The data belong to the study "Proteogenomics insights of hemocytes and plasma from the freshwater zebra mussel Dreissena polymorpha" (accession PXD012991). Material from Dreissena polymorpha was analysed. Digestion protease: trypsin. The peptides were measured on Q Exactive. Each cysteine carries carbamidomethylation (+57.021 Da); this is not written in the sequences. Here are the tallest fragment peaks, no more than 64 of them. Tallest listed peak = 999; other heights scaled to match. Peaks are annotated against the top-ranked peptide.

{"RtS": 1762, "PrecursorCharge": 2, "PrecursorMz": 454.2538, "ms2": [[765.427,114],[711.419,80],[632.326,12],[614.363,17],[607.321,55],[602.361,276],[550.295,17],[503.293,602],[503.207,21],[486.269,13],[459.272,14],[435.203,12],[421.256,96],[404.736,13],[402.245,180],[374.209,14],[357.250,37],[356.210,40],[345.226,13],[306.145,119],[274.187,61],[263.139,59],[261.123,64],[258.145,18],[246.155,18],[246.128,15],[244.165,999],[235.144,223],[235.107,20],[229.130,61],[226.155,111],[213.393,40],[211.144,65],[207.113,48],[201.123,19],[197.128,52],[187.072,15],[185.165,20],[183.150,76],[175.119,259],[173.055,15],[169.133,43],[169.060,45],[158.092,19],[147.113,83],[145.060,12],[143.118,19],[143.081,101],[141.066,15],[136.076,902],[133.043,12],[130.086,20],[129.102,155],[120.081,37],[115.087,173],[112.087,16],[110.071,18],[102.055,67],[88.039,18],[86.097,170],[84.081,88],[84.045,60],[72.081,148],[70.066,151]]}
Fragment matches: 175.12 y1+ +R | 246.16 y2+ +A | 345.23 y3+ +V | 402.25 y4+ +G | 503.29 y5+ +T | 602.36 y6+ +V | 765.43 y7+ +Y | 143.08 b2+ +AA | 306.15 b3+ +Y | 158.09 y1-NH3+ | 229.13 y2-NH3+ | 486.27 y5-NH3+ | 374.21 y7-H2O++ | 115.09 a2+ | 201.12 internal VT | 207.11 internal AY-CO | 235.11 internal AY | 235.14 internal YV-CO | 258.15 internal VTG | 263.14 internal YV | 72.08 V immonium | 112.09 R-NH3 immonium | 136.08 Y immonium
Rank 1: AAYVTGVAR - 99%
Modifications: none | Share of listed intensity explained: 54% | Precursor neutral mass: 906.493 Da